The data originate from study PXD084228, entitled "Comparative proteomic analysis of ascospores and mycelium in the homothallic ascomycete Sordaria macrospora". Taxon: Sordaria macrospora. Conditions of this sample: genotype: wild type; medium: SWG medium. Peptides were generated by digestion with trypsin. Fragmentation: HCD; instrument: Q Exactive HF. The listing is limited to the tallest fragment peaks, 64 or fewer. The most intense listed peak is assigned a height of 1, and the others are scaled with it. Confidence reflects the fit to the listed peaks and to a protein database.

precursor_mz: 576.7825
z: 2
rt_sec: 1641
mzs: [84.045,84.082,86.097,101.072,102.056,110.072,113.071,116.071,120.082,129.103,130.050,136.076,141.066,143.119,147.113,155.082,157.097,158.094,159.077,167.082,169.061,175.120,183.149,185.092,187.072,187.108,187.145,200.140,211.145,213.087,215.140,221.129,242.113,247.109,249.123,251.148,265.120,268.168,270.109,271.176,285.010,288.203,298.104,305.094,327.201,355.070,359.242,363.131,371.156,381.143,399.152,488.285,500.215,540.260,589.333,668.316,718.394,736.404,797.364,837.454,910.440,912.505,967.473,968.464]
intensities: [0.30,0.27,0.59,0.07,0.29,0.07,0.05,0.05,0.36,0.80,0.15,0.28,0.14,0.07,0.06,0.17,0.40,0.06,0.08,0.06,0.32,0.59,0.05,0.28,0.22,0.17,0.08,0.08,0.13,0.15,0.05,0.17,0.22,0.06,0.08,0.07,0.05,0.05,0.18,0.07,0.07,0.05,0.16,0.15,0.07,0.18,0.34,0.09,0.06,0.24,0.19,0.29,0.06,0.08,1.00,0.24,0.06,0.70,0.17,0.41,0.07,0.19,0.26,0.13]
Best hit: EGETFTEAIR
Confidence in the match: confident, 99%
Modifications: none
Elemental formula: C49H77N13O19
Monoisotopic mass: 1151.5459 Da
Bonds covered: 8 of 9
Neutral mass: 1151.550 Da
Residues whose order the peaks leave open: E1-G2
Fragment matches: 84.045 -> immonium E-18, 86.097 -> immonium L/I, 102.056 -> a(1), 120.082 -> immonium F, 158.094 -> y(1)-17, 159.077 -> a(2), 169.061 -> b(2)-18, 175.120 -> y(1), 187.072 -> b(2), 221.129 -> int TF-28, 249.123 -> int TF, 271.176 -> y(2)-17, 288.203 -> y(2), 298.104 -> b(3)-18, 359.242 -> y(3), 399.152 -> b(4)-18, 488.285 -> y(4), 589.333 -> y(5), 718.394 -> y(6)-18, 736.404 -> y(6), 837.454 -> y(7)